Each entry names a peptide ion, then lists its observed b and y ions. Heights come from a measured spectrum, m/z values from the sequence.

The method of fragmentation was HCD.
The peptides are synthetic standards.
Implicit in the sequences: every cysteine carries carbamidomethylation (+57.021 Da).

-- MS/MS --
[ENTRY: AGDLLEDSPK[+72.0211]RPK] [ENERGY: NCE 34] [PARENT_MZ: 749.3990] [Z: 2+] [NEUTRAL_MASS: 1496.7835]
peak_mz;abundance;annotation
129.066;8.1;b2
147.113;17.9;y1
244.093;77.3;b3
244.166;17.9;y2
357.177;36.0;b4
400.267;8.8;y3
470.261;11.5;b5
514.772;5.6;y8++
571.314;9.3;y9++
627.856;25.2;y10++
697.436;40.6;y5
784.468;63.5;y6
899.495;53.5;y7
1028.537;100.0;y8
1141.621;47.9;y9
1254.632;14.5;b11

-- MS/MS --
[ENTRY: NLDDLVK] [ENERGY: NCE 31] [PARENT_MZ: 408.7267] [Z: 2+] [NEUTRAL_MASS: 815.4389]
peak_mz;abundance;annotation
147.113;100.0;y1
228.134;8.2;b2
246.181;25.4;y2
343.161;6.4;b3
359.265;12.7;y3
458.188;25.8;b4
571.272;36.4;b5
670.341;22.7;b6

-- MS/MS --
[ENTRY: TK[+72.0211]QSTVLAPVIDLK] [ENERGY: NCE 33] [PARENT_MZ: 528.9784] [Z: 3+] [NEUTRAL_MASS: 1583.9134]
peak_mz;abundance;annotation
147.113;20.6;y1
260.197;45.8;y2
302.171;21.1;b2
342.718;31.8;y6++
375.224;16.2;y3
430.230;25.1;b3
488.308;30.0;y4
517.262;6.8;b4
587.376;16.0;y5
618.309;11.1;b5
684.429;100.0;y6
717.378;21.9;b6
755.466;28.5;y7
830.462;3.5;b7
868.550;19.8;y8

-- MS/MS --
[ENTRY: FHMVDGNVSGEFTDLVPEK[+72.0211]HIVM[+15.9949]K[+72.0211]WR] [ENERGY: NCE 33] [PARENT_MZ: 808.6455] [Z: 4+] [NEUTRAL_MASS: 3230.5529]
peak_mz;abundance;annotation
143.071;3.8;b2++
175.119;29.3;y1
285.135;26.1;b2
416.175;22.5;b3
450.705;4.9;b8++
515.244;9.3;b4
629.342;14.6;y8++
630.270;9.0;b5
687.292;9.1;b6
742.390;100.0;y10++
791.924;15.5;y11++
801.335;62.0;b7
807.418;18.3;y5
848.466;12.3;y12++
900.403;25.4;b8
905.980;9.6;y13++
920.502;12.6;y6
956.503;6.4;y14++
1030.038;8.9;y15++
1044.457;8.3;b10
1057.561;16.1;y7
1123.070;7.9;y17++
1173.499;29.8;b11
1257.677;5.4;y8
1483.773;56.4;y10

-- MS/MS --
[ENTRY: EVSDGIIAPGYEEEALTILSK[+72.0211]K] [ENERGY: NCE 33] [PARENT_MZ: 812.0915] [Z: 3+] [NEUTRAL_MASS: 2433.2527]
peak_mz;abundance;annotation
147.113;12.9;y1
229.118;11.0;b2
316.150;3.6;b3
347.229;44.4;y2
381.242;2.4;y6++
431.177;2.9;b4
434.261;100.0;y3
437.784;1.1;y7++
488.199;12.0;b5
547.345;77.9;y4
601.283;36.7;b6
660.429;52.4;y5
714.367;18.7;b7
761.477;96.0;y6
785.404;26.3;b8
825.435;40.8;y14++
860.954;11.1;y15++
874.561;51.9;y7
882.457;1.9;b9
917.496;1.4;y16++
939.478;4.3;b10
945.598;41.7;y8
1074.641;28.2;y9
1102.542;4.6;b11
1203.683;23.9;y10
1231.584;3.4;b12
1332.726;17.9;y11
1360.627;1.8;b13
1489.669;2.2;b14
1495.789;5.2;y12
1552.810;9.0;y13
1560.706;2.7;b15
1649.863;9.4;y14
1720.900;1.8;y15

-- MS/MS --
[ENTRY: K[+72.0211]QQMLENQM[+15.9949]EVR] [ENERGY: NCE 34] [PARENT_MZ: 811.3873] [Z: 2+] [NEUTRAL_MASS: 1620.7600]
peak_mz;abundance;annotation
175.119;61.2;y1
274.187;32.1;y2
329.182;100.0;b2
457.241;62.5;b3
550.265;12.5;y4
792.367;26.1;y6
921.409;26.8;y7
1034.494;40.0;y8
1165.534;33.6;y9
1293.593;30.9;y10

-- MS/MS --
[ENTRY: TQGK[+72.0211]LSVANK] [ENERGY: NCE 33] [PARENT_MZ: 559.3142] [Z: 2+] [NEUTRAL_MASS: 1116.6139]
peak_mz;abundance;annotation
147.113;6.5;y1
230.114;4.6;b2
261.156;6.3;y2
287.135;3.0;b3
332.193;2.5;y3
416.250;7.4;y7++
518.293;63.0;y5
631.377;100.0;y6
831.493;69.7;y7

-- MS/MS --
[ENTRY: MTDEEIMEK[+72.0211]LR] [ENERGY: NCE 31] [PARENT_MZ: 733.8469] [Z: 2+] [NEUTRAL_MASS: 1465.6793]
peak_mz;abundance;annotation
175.119;100.0;y1
233.095;24.6;b2
288.203;11.2;y2
348.122;18.4;b3
374.705;2.9;y5++
431.247;1.5;y6++
477.165;7.0;b4
488.319;14.8;y3
606.208;7.4;b5
617.362;31.5;y4
719.292;0.2;b6
748.402;92.2;y5
861.486;48.1;y6
990.529;28.2;y7
1119.571;20.8;y8
1234.598;33.8;y9
1335.646;11.4;y10

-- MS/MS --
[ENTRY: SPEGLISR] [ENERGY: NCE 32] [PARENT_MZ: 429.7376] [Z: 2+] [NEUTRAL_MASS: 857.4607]
peak_mz;abundance;annotation
175.119;80.4;y1
185.092;42.0;b2
262.151;22.0;y2
314.135;9.3;b3
337.695;0.6;y6++
371.156;2.1;b4
375.235;22.7;y3
386.222;100.0;y7++
484.240;3.8;b5
488.319;14.9;y4
545.341;72.4;y5
597.324;3.3;b6
674.383;66.6;y6
771.436;4.5;y7

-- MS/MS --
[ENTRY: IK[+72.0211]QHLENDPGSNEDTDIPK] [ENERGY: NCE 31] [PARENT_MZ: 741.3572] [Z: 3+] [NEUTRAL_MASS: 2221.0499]
peak_mz;abundance;annotation
147.113;21.5;y1
244.166;100.0;y2
290.166;2.5;b4++
314.207;20.9;b2
346.708;1.4;b5++
357.250;13.7;y3
411.229;8.1;b6++
442.266;7.6;b3
468.251;7.6;b7++
472.277;2.8;y4
509.738;0.8;y9++
525.764;32.0;b8++
538.249;0.4;y10++
573.324;7.2;y5
574.291;1.1;b9++
579.325;15.3;b4
586.775;43.6;y11++
602.801;5.6;b10++
646.318;0.9;b11++
688.351;10.6;y6
692.409;13.5;b5
701.310;4.6;y13++
703.339;1.0;b12++
817.394;14.0;y7
821.452;11.4;b6
931.437;15.6;y8
935.495;8.7;b7
1018.469;12.1;y9
1050.521;43.2;b8
1075.490;13.5;y10
1147.574;0.5;b9
1172.543;16.3;y11
1204.596;1.8;b10
1405.671;1.0;b12
1530.655;0.6;y14